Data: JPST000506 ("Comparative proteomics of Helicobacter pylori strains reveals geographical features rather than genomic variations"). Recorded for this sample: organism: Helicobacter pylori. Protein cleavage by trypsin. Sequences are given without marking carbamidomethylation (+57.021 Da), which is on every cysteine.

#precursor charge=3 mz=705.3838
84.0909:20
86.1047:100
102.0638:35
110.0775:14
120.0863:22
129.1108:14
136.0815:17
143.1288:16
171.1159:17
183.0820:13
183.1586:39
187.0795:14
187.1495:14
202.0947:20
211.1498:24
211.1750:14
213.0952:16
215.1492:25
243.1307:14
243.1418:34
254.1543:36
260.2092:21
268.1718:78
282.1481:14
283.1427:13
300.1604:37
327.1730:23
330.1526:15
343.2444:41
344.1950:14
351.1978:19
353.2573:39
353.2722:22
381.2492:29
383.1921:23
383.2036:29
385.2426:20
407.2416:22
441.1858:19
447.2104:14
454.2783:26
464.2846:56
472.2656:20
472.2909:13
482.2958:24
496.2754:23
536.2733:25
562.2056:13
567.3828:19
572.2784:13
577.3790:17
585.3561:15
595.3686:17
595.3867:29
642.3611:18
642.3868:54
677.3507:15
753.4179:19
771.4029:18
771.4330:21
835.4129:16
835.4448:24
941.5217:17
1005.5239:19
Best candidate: PLGITLLEASNGLEGLEM[Oxidation]LK
Posterior probability: 0.90
Modifications: oxidation on M18
Monoisotopic mass: 2113.1341 Da
Stretches of unproven order: P1-L2, L7-N11, G12-L13, E14-L16, M18-K20
Labelled peaks: 211.1498 = b2 | 268.1718 = b3 | 282.1481 = internal GLE-H2O | 300.1604 = internal GLE | 353.2573 = a4 | 381.2492 = b4 | 385.2426 = internal LGIT | 407.2416 = y3 | 464.2846 = b5-H2O | 482.2958 = b5 | 536.2733 = y4 | 567.3828 = a6 | 577.3790 = b6-H2O | 585.3561 = y5-CH4SO | 595.3867 = b6 | 642.3868 = y6-CH4SO | 771.4330 = y7-CH4SO | 835.4129 = y7 | 941.5217 = y9-CH4SO | 1005.5239 = y9